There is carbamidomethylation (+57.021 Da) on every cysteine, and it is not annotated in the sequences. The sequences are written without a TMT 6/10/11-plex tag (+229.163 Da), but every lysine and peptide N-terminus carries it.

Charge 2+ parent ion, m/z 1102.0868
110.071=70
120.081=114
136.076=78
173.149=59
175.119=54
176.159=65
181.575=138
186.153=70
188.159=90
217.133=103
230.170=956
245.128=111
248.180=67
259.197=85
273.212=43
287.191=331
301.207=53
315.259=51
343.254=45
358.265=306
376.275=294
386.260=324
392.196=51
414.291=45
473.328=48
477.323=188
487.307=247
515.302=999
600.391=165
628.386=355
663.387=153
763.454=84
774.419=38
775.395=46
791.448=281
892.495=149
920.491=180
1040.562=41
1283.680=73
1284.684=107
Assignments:
F immonium 120.08
Y immonium 136.08
int PF-CO 217.13
intact tag 230.17
int PF 245.13
a1 259.20
b1 287.19
a2 358.27
y1 376.28
b2 386.26
int PFF 392.20
y2 477.32
a3 487.31
b3 515.30
a4 600.39
b4 628.39
y4 663.39
a5 763.45
y5-NH3 774.42
b5 791.45
y6 892.50
b6 920.49
y9 1283.68
y9 isotope 1284.68
Candidate sequences: {"GVEIYEPFFTQGETK": 0.99}
Mods: only the fixed ones | Formula: C97[13C]8H157N19[15N]2O30 | Theoretical neutral mass: 2202.1614 Da | Error: -1.1 ppm | Matched intensity: 85% | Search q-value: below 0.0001 | Protein's organism: Mus musculus | Residues the ladder does not order: P7-F9, T10-Q11, G12-E13

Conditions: The sample was prepared from Mus musculus. Protease for the digest: trypsin. The fragmentation method was HCD, and the measurements were made on Orbitrap Eclipse.